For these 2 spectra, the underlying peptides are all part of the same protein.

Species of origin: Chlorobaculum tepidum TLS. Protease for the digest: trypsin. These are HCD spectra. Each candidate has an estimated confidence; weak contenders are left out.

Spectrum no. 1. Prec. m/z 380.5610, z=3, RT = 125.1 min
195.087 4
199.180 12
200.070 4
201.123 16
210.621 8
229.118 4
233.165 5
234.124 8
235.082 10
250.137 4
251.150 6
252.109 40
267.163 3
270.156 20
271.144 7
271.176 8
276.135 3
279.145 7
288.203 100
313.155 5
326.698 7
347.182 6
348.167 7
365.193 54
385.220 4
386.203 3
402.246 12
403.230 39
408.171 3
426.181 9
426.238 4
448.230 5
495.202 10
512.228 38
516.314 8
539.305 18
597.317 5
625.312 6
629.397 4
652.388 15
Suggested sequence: NFLIIHNLR [0.99]
Ions assigned: [(288.20, "y(2)"), (402.25, "y(3)"), (539.31, "y(4)"), (270.16, "y(4)++"), (652.39, "y(5)"), (326.70, "y(5)++"), (271.18, "y(2)-NH3"), (385.22, "y(3)-NH3"), (234.12, "a(2)"), (365.19, "int(IHN)")]

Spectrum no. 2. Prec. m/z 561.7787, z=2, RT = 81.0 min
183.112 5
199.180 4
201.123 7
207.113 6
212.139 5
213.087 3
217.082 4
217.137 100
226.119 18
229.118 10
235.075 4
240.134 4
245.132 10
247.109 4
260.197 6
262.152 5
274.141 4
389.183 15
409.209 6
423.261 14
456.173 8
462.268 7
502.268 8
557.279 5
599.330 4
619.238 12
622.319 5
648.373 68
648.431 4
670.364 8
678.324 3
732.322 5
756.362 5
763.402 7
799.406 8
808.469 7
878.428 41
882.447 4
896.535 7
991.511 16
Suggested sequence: MIDDPQYLK [0.99]
Ions assigned: [(260.20, "y(2)"), (423.26, "y(3)"), (648.37, "y(5)"), (763.40, "y(6)"), (878.43, "y(7)"), (991.51, "y(8)"), (245.13, "b(2)"), (217.14, "a(2)"), (213.09, "int(DP)"), (226.12, "int(PQ)"), (389.18, "int(PQY)"), (456.17, "int(DDPQ)"), (502.27, "int(PQYL)")]
Probable co-eluting peptide: IDM[Oxidation]SEYMEAHTVSR, charge 3, m/z 562.25; its peaks: b(2) 229.12, y(2) 262.15, y(4) 462.27, y(5) 599.33, y(6) 670.36, y(7) 799.41

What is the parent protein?
DNA polymerase III subunit gamma/tau (dnaZX, Q8KCT6).

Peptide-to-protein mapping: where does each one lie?
MIDDPQYLK (67-75), NFLIIHNLR (304-312).

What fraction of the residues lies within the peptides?
Residue count: 18 covered of 620 total (3%).